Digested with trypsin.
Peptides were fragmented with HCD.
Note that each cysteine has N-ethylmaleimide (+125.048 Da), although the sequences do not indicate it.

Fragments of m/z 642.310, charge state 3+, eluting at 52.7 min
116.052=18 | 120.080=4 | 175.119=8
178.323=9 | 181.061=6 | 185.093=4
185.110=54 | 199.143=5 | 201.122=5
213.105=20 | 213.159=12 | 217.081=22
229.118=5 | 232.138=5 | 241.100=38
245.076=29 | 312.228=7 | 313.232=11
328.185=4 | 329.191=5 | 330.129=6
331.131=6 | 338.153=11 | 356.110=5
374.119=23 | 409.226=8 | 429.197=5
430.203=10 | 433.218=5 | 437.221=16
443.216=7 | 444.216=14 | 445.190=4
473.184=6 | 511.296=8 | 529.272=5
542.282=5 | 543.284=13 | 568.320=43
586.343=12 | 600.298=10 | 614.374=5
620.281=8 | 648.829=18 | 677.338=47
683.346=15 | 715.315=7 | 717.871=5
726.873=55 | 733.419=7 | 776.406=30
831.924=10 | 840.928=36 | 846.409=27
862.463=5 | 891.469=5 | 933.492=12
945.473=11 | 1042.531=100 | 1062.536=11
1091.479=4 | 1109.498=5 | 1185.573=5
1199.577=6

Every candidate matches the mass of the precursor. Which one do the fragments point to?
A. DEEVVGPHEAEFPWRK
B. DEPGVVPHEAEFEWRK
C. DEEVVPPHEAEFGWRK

The answer is A. The counts of b and y ions that match are 15 for A, 2 for B and 7 for C.

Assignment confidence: 0.99
Assigned peaks: 586.34 = y4, 733.42 = y5, 862.46 = y6, 933.49 = y7, 1062.54 = y8, 1199.58 = y9, 600.30 = y9++, 648.83 = y10++, 677.34 = y11++, 726.87 = y12++, 776.41 = y13++, 840.93 = y14++, 245.08 = b2, 374.12 = b3, 473.18 = b4, 717.87 = y12-H2O++, 831.92 = y14-H2O++, 356.11 = b3-H2O, 217.08 = a2, 445.19 = a4, 328.19 = EVV internal, 330.13 = EAE internal, 120.08 = Imm-F